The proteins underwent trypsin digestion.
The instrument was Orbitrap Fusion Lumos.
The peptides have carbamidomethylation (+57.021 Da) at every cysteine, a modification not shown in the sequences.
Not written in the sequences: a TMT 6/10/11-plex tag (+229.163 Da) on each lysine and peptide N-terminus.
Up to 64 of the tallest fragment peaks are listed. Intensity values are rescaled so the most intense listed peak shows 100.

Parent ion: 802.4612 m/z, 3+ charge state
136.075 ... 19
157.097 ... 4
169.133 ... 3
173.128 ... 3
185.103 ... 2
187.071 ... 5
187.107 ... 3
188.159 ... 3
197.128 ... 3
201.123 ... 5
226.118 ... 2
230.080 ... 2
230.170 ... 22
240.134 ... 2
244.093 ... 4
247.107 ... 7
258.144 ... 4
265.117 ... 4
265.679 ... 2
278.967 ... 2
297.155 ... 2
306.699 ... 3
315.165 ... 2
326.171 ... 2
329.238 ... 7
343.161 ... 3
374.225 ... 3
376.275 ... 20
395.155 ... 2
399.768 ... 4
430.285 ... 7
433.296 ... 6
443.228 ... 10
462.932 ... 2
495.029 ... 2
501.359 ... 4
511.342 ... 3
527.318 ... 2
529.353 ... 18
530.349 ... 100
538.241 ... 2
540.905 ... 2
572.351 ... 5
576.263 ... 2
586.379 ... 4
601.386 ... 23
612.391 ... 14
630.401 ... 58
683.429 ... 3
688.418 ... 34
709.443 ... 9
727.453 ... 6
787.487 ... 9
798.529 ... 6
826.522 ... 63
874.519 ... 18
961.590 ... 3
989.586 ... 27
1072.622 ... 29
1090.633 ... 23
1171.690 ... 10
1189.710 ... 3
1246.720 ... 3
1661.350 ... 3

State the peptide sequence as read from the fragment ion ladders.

The precursor appears at m/z 802.4612 with charge 3+; its neutral mass is 2404.362 Da.

The y ladder begins at 19.018 (water plus a proton) and is read from the C-terminus:
y1 376.275: +357.257 = K(+229.16)
y2 433.296: +57.021 = G
y3 530.349: +97.053 = P
y4 601.386: +71.037 = A
y5 688.418: +87.032 = S
y6 787.487: +99.069 = V
y7 874.519: +87.032 = S
Last y -> MH+ (whole peptide): 1530.85 = a stretch of undetermined residues

For the b series, read from the N-terminus and start from a proton (1.007):
b1 329.238: +328.231 = V with the terminal +229.16
b2 430.285: +101.047 = T
b3 529.353: +99.068 = V
b4 630.401: +101.048 = T
b5 727.453: +97.052 = P
b6 826.522: +99.069 = V
b7 989.586: +163.064 = Y
b8 1090.633: +101.047 = T
b9 1189.710: +99.077 = V
b10 1246.720: +57.010 = G

Across the two ladders, b 1246.720 to the complement of y 874.519: 285.14 = possibly E + R, or V + W (order not shown)

What the steps support is VTVTPVYTVG[285.14 Da]SVSAPGK; they leave the rest open.

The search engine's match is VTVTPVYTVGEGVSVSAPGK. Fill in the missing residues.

EGV accounts for the 285.14 gap (calc. 285.132).
Calculated mass 2404.362 Da; observed 2404.362 Da.

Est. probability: 0.99
Assigned peaks:
136.075	Y immonium
157.097	int VG
169.133	int PV-CO
173.128	int TV-CO
187.071	int GE
187.107	int VS
197.128	int PV
201.123	int TV
226.118	int APG
230.170	cleaved tag
240.134	int TVG-H2O
244.093	int GEG
247.107	int YT-H2O
258.144	int TVG
265.117	int YT
265.679	y3(2+)
329.238	b1
343.161	int VGEG
376.275	y1
430.285	b2
433.296	y2
501.359	a3
511.342	b3-H2O
529.353	b3
530.349	y3
601.386	y4
612.391	b4-H2O
630.401	b4
688.418	y5
709.443	b5-H2O
727.453	b5
787.487	y6
798.529	a6
826.522	b6
874.519	y7
961.590	a7
989.586	b7
1072.622	b8-H2O
1090.633	b8
1171.690	b9-H2O
1189.710	b9
1246.720	b10